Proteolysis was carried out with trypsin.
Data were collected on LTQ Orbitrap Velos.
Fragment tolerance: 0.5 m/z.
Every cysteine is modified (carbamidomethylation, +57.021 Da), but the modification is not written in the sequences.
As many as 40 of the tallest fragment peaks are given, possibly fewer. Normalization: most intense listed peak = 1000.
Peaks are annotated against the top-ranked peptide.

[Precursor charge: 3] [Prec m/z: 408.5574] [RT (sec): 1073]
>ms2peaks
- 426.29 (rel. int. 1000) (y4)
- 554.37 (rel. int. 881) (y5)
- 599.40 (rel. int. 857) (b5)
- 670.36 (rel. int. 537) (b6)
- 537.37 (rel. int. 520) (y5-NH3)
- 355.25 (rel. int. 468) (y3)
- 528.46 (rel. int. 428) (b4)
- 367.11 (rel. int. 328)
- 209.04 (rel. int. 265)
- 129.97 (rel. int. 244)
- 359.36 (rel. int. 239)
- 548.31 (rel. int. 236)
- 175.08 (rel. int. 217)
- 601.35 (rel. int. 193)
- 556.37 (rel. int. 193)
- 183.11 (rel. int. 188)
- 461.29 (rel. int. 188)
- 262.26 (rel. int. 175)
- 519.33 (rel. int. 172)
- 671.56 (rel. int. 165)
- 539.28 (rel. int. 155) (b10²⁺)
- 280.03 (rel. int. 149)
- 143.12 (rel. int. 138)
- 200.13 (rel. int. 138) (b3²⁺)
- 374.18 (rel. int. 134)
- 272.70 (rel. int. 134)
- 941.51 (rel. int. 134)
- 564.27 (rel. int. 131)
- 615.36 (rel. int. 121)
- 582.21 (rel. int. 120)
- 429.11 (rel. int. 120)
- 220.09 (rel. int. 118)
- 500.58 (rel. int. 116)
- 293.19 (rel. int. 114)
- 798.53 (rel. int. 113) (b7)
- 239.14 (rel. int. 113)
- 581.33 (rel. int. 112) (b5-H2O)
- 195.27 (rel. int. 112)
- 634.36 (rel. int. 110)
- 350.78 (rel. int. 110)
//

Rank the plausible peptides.
ERLEAAQAAHK 0.99

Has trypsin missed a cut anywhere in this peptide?
Total missed: 1 (after R2).